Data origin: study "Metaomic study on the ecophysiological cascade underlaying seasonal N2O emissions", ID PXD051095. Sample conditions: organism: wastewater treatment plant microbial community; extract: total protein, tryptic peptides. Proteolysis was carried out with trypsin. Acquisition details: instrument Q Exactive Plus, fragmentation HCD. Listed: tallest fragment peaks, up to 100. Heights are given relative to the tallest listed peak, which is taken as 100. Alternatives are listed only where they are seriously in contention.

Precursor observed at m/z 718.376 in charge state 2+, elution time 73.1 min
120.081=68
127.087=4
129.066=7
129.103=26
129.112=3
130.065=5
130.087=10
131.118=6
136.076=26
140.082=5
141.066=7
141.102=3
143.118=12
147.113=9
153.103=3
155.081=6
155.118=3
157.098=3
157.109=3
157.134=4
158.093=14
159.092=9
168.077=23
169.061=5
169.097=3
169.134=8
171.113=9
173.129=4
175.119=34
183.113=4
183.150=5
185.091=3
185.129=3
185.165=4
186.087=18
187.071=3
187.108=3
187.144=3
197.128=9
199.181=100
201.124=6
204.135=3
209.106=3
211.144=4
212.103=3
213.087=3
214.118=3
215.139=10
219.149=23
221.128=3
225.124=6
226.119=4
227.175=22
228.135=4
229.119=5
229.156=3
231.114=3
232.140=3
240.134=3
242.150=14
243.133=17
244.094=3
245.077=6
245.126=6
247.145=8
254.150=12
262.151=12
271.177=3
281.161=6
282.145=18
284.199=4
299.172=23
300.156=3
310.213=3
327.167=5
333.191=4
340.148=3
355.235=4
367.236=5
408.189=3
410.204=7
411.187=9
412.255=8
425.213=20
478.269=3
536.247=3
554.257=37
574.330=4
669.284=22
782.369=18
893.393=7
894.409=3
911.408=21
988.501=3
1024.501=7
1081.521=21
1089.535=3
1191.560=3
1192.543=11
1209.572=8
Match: IIQGIEIDEYSR (99%)
Calculated mass: 1434.7355 Da
Share of listed intensity explained: 58%
Cleavages seen: 10 of 11
Source protein: Malate dehydrogenase (mdh, A0A5S4EP75)
Protein positions: 296-307
Observed mass: 1434.737 Da
Order not fixed by the main ion series: none
Peak identities:
y1	175.119
y2	262.151
y3	425.213
y4	554.257
y5	669.284
y6	782.369
y7	911.408
y8	1024.501
y9	1081.521
y10	1209.572
b2	227.175
b3	355.235
b4	412.255
y1-H2O	157.109
y1-NH3	158.093
y2-NH3	245.126
y3-NH3	408.189
y4-H2O	536.247
y7-H2O	893.393
y10-H2O	1191.560
y10-NH3	1192.543
a2	199.181
internal-GI-CO	143.118
internal-GI	171.113
internal-QG	186.087
internal-ID-CO	201.124
internal-IE-CO	215.139
internal-IE-H2O	225.124
internal-ID	229.119
internal-IQ	242.150
internal-IE	243.133
internal-DE	245.077
internal-GIE-H2O	282.145
internal-IQG	299.172
internal-GIE	300.156
imm(R)	129.112
imm(Y)	136.076